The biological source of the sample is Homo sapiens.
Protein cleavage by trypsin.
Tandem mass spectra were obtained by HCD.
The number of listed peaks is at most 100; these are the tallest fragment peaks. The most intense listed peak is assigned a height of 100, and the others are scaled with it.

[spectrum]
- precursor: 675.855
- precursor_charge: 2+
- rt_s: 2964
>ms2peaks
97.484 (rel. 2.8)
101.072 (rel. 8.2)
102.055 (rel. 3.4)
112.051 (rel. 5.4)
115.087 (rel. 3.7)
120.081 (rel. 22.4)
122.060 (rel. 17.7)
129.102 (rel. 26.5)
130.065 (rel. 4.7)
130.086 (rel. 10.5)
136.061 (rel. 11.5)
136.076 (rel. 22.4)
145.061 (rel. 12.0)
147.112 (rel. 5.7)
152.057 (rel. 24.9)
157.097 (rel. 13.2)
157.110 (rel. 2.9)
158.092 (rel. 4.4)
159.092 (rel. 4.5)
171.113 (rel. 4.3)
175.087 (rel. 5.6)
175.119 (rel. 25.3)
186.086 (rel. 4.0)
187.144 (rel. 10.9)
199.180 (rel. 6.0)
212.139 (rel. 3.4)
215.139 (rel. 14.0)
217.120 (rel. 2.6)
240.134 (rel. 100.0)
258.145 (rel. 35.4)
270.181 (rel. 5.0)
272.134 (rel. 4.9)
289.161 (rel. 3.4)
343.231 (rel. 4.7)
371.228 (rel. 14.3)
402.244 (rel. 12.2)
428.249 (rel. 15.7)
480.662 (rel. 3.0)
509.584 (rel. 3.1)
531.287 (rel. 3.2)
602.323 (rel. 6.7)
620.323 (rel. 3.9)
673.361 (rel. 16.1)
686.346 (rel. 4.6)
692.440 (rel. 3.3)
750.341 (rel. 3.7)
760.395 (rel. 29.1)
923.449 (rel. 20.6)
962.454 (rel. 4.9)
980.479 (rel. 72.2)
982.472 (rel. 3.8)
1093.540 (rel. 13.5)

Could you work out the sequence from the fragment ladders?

From precursor m/z 675.855 and charge 2+, the neutral mass comes to 1349.695 Da.

Beginning at water plus a proton (19.018), read the y ions from the C-terminus:
y1 175.119: +156.101 = R
y2 289.161: +114.042 = N
y3 402.244: +113.083 = L/I
y4 531.287: +129.043 = E
y5 602.323: +71.036 = A
y6 673.361: +71.038 = A
y7 760.395: +87.034 = S
y8 923.449: +163.054 = Y
y9 980.479: +57.030 = G
Going from the last y ion to the whole peptide (MH+): 370.22 = residues not identified by this step

b ladder (N-terminus first), start = proton (1.007):
b(n) 145.061: +144.054 = possibly G + S
b(n) 258.145: +113.084 = L/I
b(n) 371.228: +113.083 = L/I
b(n) 428.249: +57.021 = G

Result: (144.054 Da)LLGYSAAELNR, incomplete where a mass is shown. L is written for L/I.

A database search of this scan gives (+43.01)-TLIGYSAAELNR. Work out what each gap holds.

144.054 = (+43.01)-T (calculated 144.053)
The whole peptide comes to 1349.694 Da, against 1349.695 measured.

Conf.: 0.99
What each peak is: 102.055 imm E, 136.076 imm Y, 145.061 b1, 157.110 y1-H2O, 158.092 y1-NH3, 171.113 IG internal, 175.119 y1, 240.134 b2-H2O, 258.145 b2, 272.134 y2-NH3, 289.161 y2, 343.231 a3, 371.228 b3, 402.244 y3, 428.249 b4, 531.287 y4, 602.323 y5, 673.361 y6, 760.395 y7, 923.449 y8, 980.479 y9